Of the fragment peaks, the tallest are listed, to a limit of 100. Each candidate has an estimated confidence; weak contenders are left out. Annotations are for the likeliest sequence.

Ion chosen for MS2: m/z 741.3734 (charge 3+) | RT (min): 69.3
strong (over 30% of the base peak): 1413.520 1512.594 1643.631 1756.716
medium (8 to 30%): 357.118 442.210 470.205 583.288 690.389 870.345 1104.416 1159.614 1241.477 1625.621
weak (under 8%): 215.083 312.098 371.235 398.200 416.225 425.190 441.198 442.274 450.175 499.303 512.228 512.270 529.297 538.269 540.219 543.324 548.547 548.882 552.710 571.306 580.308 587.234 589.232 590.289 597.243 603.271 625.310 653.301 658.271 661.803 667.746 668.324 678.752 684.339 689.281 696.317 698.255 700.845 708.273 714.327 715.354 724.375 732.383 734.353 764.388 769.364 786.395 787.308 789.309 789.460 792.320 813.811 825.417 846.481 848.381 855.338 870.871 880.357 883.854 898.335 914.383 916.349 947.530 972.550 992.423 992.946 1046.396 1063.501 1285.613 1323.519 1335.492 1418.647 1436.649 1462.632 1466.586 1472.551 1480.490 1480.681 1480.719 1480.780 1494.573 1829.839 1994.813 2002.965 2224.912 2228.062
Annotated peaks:
* 371.235 = y3
* 442.274 = y4
* 543.324 = y5
* 690.389 = y6
* 789.460 = y7
* 846.481 = y8
* 947.530 = y9
* 1159.614 = y11
* 580.308 = y11++
* 529.297 = b5
* 715.354 = b7
* 786.395 = b8
* 1063.501 = b10
* 571.306 = y11-H2O++
* 398.200 = b4-H2O
* 512.270 = b5-NH3
* 769.364 = b8-NH3
Possible peptides:
* VTTNIGEAYNPDTGVFTAPVR [fairly high, 90%]
Calculated monoisotopic mass: 2221.1015 Da
Backbone bonds with an ion: 11 of 20
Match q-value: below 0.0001
Protein: C1q domain-containing protein (GSONMT00038951001, A0A060WRX4)
Protein positions: 59-79
Residues the ladder does not order: V1-I5, G6-E7, Y9-N10, P11-D12, P19-R21

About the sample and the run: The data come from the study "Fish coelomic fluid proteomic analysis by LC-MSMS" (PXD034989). The digesting enzyme was trypsin. Analysis was carried out on timsTOF Pro.